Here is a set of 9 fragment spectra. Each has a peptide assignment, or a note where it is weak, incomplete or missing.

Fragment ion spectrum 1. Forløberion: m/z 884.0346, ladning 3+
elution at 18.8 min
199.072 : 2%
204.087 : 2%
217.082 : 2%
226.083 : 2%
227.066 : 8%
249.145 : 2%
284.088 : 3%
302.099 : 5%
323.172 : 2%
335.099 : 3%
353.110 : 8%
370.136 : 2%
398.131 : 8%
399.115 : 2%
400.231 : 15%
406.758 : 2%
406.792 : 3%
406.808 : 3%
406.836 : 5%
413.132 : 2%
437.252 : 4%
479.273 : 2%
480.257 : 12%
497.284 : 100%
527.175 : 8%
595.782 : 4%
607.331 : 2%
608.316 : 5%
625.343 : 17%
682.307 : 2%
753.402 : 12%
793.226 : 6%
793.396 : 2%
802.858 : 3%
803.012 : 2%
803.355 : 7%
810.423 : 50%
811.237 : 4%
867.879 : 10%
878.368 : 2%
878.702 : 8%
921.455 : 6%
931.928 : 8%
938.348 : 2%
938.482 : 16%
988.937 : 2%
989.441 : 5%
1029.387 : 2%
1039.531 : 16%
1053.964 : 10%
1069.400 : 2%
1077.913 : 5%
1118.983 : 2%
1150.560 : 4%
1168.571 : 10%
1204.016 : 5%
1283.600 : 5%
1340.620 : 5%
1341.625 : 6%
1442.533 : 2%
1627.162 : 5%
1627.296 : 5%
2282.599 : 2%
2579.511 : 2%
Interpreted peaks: y4 497.284; y7 810.423; y5 625.343; y8 938.482; y9 1039.531; y3 400.231; y4-NH3 480.257; y6 753.402; y10 1168.571; b4-H2O 398.131; b2-H2O 227.066; y12 M+1 1341.625; b7-H2O 793.226; y8-NH3 921.455; b3 302.099; y12 1340.620; y5-NH3 608.316; y11 1283.600; b7 811.237; y10-H2O 1150.560; b3-H2O 284.088; internal QPP 323.172; y7-NH3 793.396; b4-NH3 399.115; y4-H2O 479.273; a2 217.082; y4++ 249.145
Putative peptide: EDGNEEDKENQGDETQGQQPPQR and a sodium ion in place of a proton (+21.982 Da), position not fixed by the fragments (0.85)
Protein match: Y-box-binding protein 1 (YBX1, P67809)
Taxon: Homo sapiens

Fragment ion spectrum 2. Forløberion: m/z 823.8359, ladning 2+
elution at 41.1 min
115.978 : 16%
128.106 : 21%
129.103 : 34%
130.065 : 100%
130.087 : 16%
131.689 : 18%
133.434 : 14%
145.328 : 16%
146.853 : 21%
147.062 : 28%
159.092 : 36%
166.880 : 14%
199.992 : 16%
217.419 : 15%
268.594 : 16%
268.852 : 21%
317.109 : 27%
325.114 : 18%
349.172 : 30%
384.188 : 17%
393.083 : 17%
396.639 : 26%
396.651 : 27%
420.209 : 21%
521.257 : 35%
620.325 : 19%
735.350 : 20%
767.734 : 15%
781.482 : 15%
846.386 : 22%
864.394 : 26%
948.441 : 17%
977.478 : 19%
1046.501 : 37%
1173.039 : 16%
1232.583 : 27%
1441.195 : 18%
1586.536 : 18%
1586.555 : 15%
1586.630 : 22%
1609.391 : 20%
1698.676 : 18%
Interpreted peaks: y10-H2O 1046.501; Imm-W 159.092; y5 521.257; y1-H2O 129.103; y3 349.172; y11-H2O 1232.583; y8 864.394; y8-H2O 846.386; y4 420.209; y7 735.350; y9 977.478; y6 620.325; y1-NH3 130.087
Putative peptide: S(ph)NN(deam)WSLEDVTASDK (0.30); else S(ph)N(deam)NWSLEDVTASDK (0.30); else SNNWS(ph)LEDVTASDK with an M+1 precursor (0.30)
Protein match: Maternal embryonic leucine zipper kinase (MELK, Q14680)
Taxon: Homo sapiens

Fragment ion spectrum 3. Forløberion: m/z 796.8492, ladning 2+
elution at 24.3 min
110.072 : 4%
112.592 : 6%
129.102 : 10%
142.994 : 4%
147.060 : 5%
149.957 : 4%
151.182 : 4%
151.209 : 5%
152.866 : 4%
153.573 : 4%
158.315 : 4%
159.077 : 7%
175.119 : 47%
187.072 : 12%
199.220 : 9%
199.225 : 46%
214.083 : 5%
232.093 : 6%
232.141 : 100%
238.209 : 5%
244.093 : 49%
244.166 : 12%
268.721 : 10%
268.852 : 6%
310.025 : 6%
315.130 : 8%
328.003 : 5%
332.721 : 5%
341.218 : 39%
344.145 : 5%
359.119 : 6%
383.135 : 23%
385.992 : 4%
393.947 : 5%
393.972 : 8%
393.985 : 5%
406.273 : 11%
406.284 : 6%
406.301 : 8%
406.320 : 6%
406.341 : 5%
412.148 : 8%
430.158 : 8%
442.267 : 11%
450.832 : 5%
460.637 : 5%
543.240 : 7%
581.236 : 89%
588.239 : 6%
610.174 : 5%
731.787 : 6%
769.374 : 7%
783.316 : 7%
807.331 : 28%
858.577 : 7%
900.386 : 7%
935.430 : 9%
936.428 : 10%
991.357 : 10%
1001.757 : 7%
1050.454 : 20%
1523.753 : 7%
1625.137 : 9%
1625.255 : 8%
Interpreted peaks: y2 232.141; y5 581.236; b3 244.093; y1 175.119; y7 807.331; y3 383.135; y9 1050.454; b2 187.072; y8 M+1 936.428; y8 935.430; b5 430.158; b4 315.130; b5-H2O 412.148; a2 159.077; b6 543.240; internal DLD 344.145
Putative peptide: DAGADLDKPEPTC(triox)GR (0.90)
Mods: trioxidation on C13
Monoisotopic mass: 1591.6784 Da
Error: +3.4 ppm
Share of listed intensity explained: 53%
Cleavages seen: 11 of 14
Protein match: NF-kappa-B inhibitor beta (NFKBIB, Q15653)
Taxon: Homo sapiens
Order not shown by the fragments: D1-A2, P9-E10, P11-T12

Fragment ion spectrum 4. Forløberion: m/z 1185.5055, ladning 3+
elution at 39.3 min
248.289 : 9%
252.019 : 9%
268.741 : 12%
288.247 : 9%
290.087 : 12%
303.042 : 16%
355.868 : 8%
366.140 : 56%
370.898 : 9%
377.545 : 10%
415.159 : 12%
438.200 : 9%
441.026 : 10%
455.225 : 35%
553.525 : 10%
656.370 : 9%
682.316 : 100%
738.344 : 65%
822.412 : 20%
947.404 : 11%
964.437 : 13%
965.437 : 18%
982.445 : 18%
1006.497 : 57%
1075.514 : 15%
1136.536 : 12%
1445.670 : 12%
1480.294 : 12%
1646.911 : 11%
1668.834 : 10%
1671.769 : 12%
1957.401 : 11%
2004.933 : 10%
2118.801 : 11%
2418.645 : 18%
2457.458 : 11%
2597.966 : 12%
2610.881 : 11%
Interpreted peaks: b8 682.316; y9 1006.497; y8++ 455.225; y7 822.412; y10-H3PO4 1075.514; b5 415.159; b12 1136.536; y15-H3PO4 1671.769; y13-H3PO4 1445.670
Putative peptide: GGQGDPAVPTQQPADPST(ph)PEQQNS(ph)PSGSEQFVR with an M+1 precursor (0.45); else GGQGDPAVPTQQPADPS(ph)TPEQQNS(ph)PSGSEQFVR with an M+1 precursor (0.45)
The fragments leave the site open.
Protein match: Zinc finger protein 185 (ZNF185, O15231)
Taxon: Homo sapiens

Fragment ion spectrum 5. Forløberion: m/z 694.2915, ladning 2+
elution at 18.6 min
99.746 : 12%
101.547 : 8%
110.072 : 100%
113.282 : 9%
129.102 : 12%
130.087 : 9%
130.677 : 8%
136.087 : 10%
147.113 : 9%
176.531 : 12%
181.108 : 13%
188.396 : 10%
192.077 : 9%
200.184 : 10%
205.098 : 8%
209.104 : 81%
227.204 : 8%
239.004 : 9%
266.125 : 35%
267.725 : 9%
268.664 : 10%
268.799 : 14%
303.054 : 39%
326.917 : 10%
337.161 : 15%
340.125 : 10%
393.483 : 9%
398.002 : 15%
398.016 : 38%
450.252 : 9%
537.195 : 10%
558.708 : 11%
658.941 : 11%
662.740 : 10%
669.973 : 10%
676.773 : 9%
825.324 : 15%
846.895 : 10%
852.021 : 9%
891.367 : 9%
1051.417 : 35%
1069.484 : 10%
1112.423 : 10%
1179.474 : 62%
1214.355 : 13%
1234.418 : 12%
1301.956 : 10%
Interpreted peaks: Imm-H 110.072; b2 209.104; y11 1179.474; b3 266.125; y9 1051.417; y7 825.324; b4 337.161; a2 181.108; y1-H2O 129.102; b11 1112.423; y1 147.113; y1-NH3 130.087
Putative peptide: AHGAPEPEGEDEK plus a sodium ion in place of a proton (+21.982 Da), site not determined (0.90)
Protein match: NF-kappa-B inhibitor beta (NFKBIB, Q15653)
Taxon: Homo sapiens

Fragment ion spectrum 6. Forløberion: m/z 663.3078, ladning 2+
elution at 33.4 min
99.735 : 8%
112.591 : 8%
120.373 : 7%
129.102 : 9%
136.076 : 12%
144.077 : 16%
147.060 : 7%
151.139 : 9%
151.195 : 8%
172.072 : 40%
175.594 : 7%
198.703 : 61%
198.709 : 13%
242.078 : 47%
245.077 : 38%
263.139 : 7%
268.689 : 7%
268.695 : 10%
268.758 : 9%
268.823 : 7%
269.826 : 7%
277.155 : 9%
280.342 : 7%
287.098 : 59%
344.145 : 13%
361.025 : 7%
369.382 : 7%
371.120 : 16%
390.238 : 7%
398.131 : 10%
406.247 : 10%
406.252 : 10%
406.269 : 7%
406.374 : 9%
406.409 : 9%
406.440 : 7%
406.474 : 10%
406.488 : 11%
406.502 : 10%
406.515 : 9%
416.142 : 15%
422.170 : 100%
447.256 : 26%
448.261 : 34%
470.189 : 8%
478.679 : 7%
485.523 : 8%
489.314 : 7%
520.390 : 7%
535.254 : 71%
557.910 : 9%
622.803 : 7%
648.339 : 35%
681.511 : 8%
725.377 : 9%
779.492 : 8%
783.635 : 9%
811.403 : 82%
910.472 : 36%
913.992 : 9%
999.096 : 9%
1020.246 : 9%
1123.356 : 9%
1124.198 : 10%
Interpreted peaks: y3 422.170; y6 811.403; y4 535.254; b3 287.098; b2 172.072; internal DE 245.077; y7 910.472; y5 648.339; a2 144.077; b4 416.142; internal DEV 344.145; Imm-Y 136.076; b4-H2O 398.131; y1-H2O 129.102; internal YL 277.155; internal VY 263.139; internal YLL 390.238
Putative peptide: (cam)-GGDEVYLLC(cam)DK (0.65)

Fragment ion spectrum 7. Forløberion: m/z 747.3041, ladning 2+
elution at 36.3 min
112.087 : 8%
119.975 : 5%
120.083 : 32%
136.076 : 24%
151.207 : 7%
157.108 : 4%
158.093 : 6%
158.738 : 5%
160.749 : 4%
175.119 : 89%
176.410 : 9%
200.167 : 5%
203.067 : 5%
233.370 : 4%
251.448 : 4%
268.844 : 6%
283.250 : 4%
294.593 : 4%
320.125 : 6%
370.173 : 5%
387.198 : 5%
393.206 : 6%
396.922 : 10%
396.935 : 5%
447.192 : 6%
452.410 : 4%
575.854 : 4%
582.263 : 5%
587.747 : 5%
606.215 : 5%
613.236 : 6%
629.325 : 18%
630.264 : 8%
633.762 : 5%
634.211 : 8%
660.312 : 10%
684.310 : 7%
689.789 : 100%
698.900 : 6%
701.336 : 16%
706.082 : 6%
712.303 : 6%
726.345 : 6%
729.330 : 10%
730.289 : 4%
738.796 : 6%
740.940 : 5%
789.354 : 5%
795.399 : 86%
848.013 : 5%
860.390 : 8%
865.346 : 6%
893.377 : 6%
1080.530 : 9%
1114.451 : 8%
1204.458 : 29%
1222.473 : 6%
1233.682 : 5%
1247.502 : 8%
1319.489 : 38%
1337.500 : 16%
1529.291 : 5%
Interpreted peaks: y11++ 689.789; y1 175.119; b11 1319.489; Imm-F 120.083; b10 1204.458; Imm-Y 136.076; y5 660.312; Imm-R-NH3 112.087; y7 860.390; b5 634.211; p-NH3++ 738.796; b3 320.125; y1-NH3 158.093; y9++ 587.747; y3 387.198; y6 789.354; a5 606.215; y3-NH3 370.173; y1-H2O 157.108
Putative peptide: DGFYEAELC(cam)PDR with a sodium ion in place of a proton (+21.982 Da); the site is not settled (0.90)
Protein match: Transcription factor p65 (RELA, Q04206)
Taxon: Homo sapiens

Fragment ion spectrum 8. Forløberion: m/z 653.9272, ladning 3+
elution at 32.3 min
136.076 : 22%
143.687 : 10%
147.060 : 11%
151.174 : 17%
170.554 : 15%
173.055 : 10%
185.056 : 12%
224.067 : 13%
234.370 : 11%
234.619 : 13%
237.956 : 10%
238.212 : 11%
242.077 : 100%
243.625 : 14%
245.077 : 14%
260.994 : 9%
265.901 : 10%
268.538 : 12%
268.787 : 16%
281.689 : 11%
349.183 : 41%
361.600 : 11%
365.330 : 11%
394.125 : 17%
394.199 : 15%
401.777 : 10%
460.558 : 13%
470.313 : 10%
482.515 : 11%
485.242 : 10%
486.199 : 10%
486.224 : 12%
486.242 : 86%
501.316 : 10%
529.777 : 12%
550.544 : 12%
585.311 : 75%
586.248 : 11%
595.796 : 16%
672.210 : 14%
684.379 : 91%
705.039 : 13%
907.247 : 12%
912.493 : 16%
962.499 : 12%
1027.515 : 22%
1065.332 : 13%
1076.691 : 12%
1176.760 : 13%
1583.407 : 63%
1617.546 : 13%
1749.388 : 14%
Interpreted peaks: b3-H3PO4 242.077; y6 684.379; y4 486.242; y5 585.311; y3 349.183; y9 1027.515; Imm-Y 136.076; internal YDD 394.125; y10++ 595.796; y8 912.493; y4++ 243.625; internal DE 245.077; b7-H3PO4 672.210; y4-H2O++ 234.619; b10-H3PO4 1065.332; internal GD 173.055
Putative peptide: S(ph)GDEGDEYDDIVVHSSR (0.99)
Mods: phosphorylation on S1
Monoisotopic mass: 1958.7531 Da
Error: +3.4 ppm
Share of listed intensity explained: 54%
Cleavages seen: 7 of 16
Protein match: NF-kappa-B inhibitor beta (NFKBIB, Q15653)
Taxon: Homo sapiens
Order not shown by the fragments: S1-E7, D10-I11, S15-R17

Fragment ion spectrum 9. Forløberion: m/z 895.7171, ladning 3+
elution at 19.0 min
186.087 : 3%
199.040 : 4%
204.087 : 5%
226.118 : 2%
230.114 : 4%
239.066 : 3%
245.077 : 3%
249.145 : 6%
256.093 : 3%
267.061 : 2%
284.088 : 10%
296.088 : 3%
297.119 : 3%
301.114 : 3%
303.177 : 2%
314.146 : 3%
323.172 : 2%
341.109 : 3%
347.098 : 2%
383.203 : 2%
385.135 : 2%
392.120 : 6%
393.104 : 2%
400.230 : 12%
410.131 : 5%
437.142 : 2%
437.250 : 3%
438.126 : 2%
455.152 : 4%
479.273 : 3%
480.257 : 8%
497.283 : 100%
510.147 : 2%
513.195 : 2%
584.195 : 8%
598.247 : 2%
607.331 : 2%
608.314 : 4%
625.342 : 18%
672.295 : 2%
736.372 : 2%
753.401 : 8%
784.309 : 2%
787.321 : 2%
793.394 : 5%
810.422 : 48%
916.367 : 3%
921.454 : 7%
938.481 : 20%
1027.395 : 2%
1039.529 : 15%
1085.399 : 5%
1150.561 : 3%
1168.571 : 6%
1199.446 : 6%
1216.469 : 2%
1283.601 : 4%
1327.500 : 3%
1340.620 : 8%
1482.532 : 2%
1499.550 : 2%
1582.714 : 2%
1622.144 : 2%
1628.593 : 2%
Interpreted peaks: y4 497.283; y7 810.422; y8 938.481; y5 625.342; y9 1039.529; y3 400.230; b2-H2O 284.088; y6 753.401; b5-H2O 584.195; y4-NH3 480.257; y12 1340.620; y8-NH3 921.454; y10 1168.571; y4++ 249.145; b10-H2O 1199.446; y7-NH3 793.394; b9-H2O 1085.399; y5-NH3 608.314; internal TQ 230.114; b4-H2O 455.152; y11 1283.601; internal QGQ 314.146; internal ED 245.077; internal GNE 301.114; y10-H2O 1150.561; internal QG 186.087; b3-H2O 341.109; b11-H2O 1327.500; y4-H2O 479.273; internal QPP 323.172; b13-H2O 1499.550; b14-H2O 1628.593; internal QP 226.118; y3-NH3 383.203; y2 303.177; y6-NH3 736.372; y14 1582.714
Putative peptide: (cam)-EDGNEEDKENQGDETQGQQPPQR (0.45); else ED(cam)GNEEDKENQGDETQGQQPPQR (0.15); else E(cam)DGNEEDKENQGDETQGQQPPQR (0.15)
The fragments leave the site open.

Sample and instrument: The origin of the sample is Homo sapiens. The study examines how two DNA damaging agents, etoposide and hydroxyurea, change the phosphorylation of the NF-kB subunit RelA and its binding partners over time in U2OS cells. HA-tagged RelA was immunoprecipitated from cells treated for 30, 60 or 120 min or from DMSO controls, in three biological replicates, and phosphopeptides were quantified label-free. Conditions of this sample: strain: U2OS expressing HA-RelA; material: HA-RelA immunoprecipitate from cell lysate; genotype: stable HA-RelA expression; extract: TiO2 phosphopeptide enrichment; medium: DMEM with 10% fetal bovine serum. The digestion used trypsin. Instrument: Q Exactive HF, CID.